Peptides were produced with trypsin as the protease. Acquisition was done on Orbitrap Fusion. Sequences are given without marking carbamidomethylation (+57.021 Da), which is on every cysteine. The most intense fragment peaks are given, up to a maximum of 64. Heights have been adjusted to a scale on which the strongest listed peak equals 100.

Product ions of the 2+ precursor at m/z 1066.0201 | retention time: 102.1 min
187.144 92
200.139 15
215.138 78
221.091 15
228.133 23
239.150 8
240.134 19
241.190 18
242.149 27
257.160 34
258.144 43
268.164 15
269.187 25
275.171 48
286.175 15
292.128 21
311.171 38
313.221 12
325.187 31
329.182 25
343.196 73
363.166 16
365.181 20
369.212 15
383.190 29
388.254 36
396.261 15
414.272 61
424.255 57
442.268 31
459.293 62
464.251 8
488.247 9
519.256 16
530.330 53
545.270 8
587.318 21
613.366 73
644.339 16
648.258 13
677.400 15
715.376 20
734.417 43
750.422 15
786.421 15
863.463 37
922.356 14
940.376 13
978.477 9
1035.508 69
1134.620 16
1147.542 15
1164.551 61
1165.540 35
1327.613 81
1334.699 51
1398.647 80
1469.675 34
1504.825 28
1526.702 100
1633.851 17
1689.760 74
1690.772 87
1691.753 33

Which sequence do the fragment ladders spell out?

The neutral mass calculated from the precursor m/z 1066.0201 and charge 2+ is 2130.026 Da.

The y series goes from the C-terminus, and its starting value is water plus a proton (19.018):
y2 275.171: +256.153 = possibly K + Q (order not shown)
y3 388.254: +113.083 = L/I
y4 459.293: +71.039 = A
y5 530.330: +71.037 = A
y6 677.400: +147.070 = F
y7 734.417: +57.017 = G
y8 863.463: +129.046 = E
y9 978.477: +115.014 = D
y10 1035.508: +57.031 = G
y11 1164.551: +129.043 = E
y12 1327.613: +163.062 = Y
y13 1398.647: +71.034 = A
y14 1469.675: +71.028 = A
y15 1526.702: +57.027 = G
y16 1689.760: +163.058 = Y
Spacing between the final y ion and MH+: 441.27 = unidentified residues

Take a proton (1.007) as the start and read the b series from the N-terminus:
b2 215.138: +214.131 = possibly L/I + T (order not shown)
b3 286.175: +71.037 = A
b4 343.196: +57.021 = G
b5 442.268: +99.072 = V

Combined: [214.131]AGVYGAAYEGDEGFAAL[256.153]. These steps give only the mass of each gap. Each L may be isoleucine.

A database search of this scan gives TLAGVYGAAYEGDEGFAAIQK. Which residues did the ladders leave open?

214.131 = TL (calculated 214.132)
256.153 = QK (calculated 256.154)
Total: 2130.027 Da calculated, 2130.026 Da from the precursor.

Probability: 99%
Peak assignments: {"1526.702": "y15", "187.144": "a2", "1690.772": "y16 M+1", "1327.613": "y12", "1398.647": "y13", "215.138": "b2", "1689.760": "y16", "343.196": "b4", "1035.508": "y10", "459.293": "y4", "1164.551": "y11", "414.272": "a5", "424.255": "b5-18", "530.330": "y5", "275.171": "y2", "258.144": "y2-17", "734.417": "y7", "863.463": "y8", "388.254": "y3", "257.160": "y2-18", "1469.675": "y14", "442.268": "b5", "325.187": "b4-18", "242.149": "internal-IQ", "228.133": "internal-AGV", "292.128": "internal-YGA", "587.318": "b6-18", "715.376": "b8-18", "363.166": "internal-YGAA", "644.339": "b7-18", "786.421": "b9-18", "268.164": "b3-18", "286.175": "b3", "677.400": "y6", "221.091": "internal-YG", "978.477": "y9"}